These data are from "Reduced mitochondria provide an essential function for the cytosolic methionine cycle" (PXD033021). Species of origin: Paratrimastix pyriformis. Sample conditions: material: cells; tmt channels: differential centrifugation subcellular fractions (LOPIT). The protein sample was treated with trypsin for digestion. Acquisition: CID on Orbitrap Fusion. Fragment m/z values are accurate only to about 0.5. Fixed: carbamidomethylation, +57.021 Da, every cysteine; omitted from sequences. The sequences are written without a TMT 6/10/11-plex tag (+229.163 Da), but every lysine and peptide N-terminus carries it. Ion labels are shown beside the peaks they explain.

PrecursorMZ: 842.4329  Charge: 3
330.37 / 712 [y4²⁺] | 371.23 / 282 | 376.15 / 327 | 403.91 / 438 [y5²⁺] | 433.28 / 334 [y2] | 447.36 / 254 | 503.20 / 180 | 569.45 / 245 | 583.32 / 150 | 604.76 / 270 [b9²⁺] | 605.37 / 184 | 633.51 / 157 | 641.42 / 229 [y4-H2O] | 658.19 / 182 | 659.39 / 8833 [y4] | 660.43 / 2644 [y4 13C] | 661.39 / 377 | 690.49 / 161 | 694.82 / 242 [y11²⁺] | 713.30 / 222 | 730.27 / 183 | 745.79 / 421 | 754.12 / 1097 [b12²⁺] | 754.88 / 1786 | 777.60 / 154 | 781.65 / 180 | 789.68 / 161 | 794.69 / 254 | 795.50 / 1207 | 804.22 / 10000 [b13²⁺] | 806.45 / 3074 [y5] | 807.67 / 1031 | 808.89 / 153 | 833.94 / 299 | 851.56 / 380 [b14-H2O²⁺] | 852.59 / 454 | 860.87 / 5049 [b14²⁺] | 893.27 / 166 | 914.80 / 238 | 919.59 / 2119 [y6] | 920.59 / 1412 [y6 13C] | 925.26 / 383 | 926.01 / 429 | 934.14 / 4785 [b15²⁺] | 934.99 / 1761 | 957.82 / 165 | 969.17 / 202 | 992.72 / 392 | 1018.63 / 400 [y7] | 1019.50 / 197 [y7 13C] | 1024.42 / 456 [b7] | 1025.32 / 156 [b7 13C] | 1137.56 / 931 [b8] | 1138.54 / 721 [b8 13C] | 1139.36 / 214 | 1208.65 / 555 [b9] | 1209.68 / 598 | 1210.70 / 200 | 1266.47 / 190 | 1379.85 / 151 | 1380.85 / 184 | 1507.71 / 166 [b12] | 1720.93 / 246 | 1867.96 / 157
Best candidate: SSVCDDMIAGNQVLFPEGK
Estimated confidence: high
Other candidates: none
Theoretical neutral mass: 2524.2707 Da
Precursor mass error: +2.4 ppm
Matched intensity: 75%
Bond coverage: 8 of 18
From protein: inositol-3-phosphate synthase (PAPYR_1227, A0ABQ8USF5)
Taxon: Paratrimastix pyriformis
Measured neutral mass: 2524.277 Da